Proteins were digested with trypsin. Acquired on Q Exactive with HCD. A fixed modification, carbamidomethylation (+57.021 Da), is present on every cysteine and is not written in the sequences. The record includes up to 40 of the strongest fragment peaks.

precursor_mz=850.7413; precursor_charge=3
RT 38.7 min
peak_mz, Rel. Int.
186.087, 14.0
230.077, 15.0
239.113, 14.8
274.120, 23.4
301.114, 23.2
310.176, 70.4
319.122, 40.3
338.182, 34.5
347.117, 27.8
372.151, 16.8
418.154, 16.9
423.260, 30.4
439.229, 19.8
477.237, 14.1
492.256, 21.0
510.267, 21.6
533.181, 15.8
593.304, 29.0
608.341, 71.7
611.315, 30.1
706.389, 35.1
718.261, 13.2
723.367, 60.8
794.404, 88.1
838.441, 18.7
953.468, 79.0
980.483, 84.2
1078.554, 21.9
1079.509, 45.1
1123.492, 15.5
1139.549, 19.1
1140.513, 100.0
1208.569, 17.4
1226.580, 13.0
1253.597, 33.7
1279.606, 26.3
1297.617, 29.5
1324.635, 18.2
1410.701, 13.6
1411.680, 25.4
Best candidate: TVHTATINDWSAICWADGKIYQ
Estimated probability: 99%
Other candidates: -
Molecular formula: C114H168N30O35S; Backbone bonds with an ion: 14 of 21; Organism: Thermoclostridium stercorarium; Cleavage: one end was not made by the enzyme
Fragment matches:
608.341 y5
723.367 y6
794.404 y7
980.483 y8
1140.513 y9
1253.597 y10
1324.635 y11
338.182 b3
439.229 b4
510.267 b5
611.315 b6
838.441 b8
953.468 b9
477.237 b9^2
1139.549 b10
1226.580 b11
1297.617 b12
1410.701 b13
1123.492 y9-NH3
492.256 b5-H2O
593.304 b6-H2O
706.389 b7-H2O
1208.569 b11-H2O
1279.606 b12-H2O
230.077 int. ND
239.113 int. HT
274.120 int. WS
319.122 int. CW-CO
347.117 int. CW
418.154 int. CWA
533.181 int. CWAD